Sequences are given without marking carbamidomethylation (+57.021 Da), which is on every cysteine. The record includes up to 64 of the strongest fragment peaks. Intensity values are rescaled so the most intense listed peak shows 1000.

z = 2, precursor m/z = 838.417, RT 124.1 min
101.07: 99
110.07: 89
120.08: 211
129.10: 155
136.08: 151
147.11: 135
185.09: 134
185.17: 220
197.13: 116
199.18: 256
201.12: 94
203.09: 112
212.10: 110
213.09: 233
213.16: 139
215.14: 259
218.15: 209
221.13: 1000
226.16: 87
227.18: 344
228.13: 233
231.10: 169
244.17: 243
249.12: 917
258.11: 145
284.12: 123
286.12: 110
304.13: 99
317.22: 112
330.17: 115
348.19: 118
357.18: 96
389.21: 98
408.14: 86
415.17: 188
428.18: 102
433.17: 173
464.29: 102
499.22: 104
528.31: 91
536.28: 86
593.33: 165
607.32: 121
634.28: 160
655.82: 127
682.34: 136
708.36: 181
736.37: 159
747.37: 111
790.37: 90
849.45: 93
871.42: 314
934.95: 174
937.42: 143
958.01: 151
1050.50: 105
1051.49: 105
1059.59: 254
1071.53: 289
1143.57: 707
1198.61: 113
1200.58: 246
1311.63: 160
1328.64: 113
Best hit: TFVQESIYDEFVAK (confident)
Modified residues: none
Intensity explained: 44%
Backbone bonds with an ion: 11 of 13
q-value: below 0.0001
Protein: Omega-crystallin (DPMN_137936, A0A9D4G6D6)
Location: 300-313
Residues the ladder does not order: T1-F2, S6-I7
Interpreted peaks: 221.13: a2, 249.12: b2, 871.42: y7, 1071.53: y9, 1200.58: y10, 120.08: imm(F), 218.15: y2, 708.36: y6, 593.33: y5, 1311.63: y11-NH3, 129.10: y1-H2O, 136.08: imm(Y), 147.11: y1, 655.82: y11-H2O++, 348.19: b3, 330.17: internal ESI, 1328.64: y11, 317.22: y3, 464.29: y4, 101.07: imm(Q), 357.18: internal VQE, 201.12: y2-NH3, 408.14: internal YDE
Probable co-eluting peptide: MATEVPADILGDEWK (2+, m/z 837.90): 203.09: b2, 304.13: b3, 433.17: b4, 634.28: y5, 747.37: y6, 1143.57: y10

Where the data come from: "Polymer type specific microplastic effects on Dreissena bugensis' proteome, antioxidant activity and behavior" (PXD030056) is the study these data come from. Biological source: Dreissena rostriformis bugensis. Experimental condition: material: digestive gland. The protein sample was treated with trypsin for digestion. The measurements were made on Q Exactive HF-X.